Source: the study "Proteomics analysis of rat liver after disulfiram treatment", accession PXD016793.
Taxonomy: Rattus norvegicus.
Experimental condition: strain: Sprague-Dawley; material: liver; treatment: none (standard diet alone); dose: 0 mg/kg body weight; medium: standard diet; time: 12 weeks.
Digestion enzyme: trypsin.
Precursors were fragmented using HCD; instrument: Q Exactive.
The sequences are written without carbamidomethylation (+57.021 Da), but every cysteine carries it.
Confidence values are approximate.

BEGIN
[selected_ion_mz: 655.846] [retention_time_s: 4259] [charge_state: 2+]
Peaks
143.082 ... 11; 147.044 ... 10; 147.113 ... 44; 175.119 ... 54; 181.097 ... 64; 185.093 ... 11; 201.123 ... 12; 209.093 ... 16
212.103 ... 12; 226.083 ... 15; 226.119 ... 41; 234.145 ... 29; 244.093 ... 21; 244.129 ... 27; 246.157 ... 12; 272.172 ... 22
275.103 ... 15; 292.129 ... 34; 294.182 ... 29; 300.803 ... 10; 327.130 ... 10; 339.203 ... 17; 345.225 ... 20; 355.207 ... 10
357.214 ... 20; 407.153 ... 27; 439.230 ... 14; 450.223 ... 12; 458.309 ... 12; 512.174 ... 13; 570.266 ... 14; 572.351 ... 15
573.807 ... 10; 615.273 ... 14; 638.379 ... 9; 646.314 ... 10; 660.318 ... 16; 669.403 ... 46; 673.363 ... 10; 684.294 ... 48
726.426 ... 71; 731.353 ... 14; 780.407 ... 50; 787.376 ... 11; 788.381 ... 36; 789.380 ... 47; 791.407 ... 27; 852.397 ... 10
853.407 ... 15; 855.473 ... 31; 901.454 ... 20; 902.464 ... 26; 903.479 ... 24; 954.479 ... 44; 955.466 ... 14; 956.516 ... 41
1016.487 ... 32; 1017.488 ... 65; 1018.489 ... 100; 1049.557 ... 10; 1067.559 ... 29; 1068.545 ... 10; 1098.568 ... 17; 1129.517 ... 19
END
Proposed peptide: DKLYLEVTDSK
Estimated confidence: 99%
Other contenders: none
Mods: none | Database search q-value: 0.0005 | Source protein: General vesicular transport factor p115 (Uso1, P41542) | Protein positions: 893-903 | Precursor neutral mass: 1309.677 Da
Peak identities:
147.113 → y1
234.145 → y2
450.223 → y4
791.407 → y7
954.479 → y8
1067.559 → y9
244.129 → b2
357.214 → b3
660.318 → y6-18
1049.557 → y9-18
226.119 → b2-18
339.203 → b3-18